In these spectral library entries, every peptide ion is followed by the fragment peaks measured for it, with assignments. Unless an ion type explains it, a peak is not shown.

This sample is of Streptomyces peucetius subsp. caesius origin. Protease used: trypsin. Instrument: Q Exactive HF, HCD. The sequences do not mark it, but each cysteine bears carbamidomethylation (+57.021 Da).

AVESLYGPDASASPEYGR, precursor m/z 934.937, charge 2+
<pre>
136.076	11 [Y immonium]
143.118	19 [a2]
171.113	26 [b2]
175.119	9 [y1]
199.071	9 [internal-ES-H2O]
201.123	4 [internal-SL]
213.087	3 [internal-PD]
217.082	3 [internal-ES]
221.093	3 [internal-YG]
229.119	4 [internal-VE]
232.141	4 [y2]
270.108	4 [internal-GPD]
284.125	3 [internal-PDA]
300.155	8 [b3]
312.155	15 [internal-ESL-H2O]
330.168	4 [internal-ESL]
341.146	2 [internal-GPDA]
369.177	18 [b4-H2O]
387.189	11 [b4]
395.204	12 [y3]
472.275	7 [a5]
482.262	13 [b5-H2O]
500.271	5 [b5]
575.264	3 [y11^2+]
604.268	3 [y5-NH3]
621.299	26 [y5]
708.332	16 [y6]
779.365	10 [y7]
866.399	22 [y8]
925.936	4 [p-H2O^2+]
937.437	32 [y9]
1035.428	4 [y10-NH3]
1052.458	6 [y10]
1149.520	50 [y11]
1188.522	4 [y12-H2O]
1206.538	100 [y12]
1369.602	66 [y13]
</pre>
Match confidence: 99%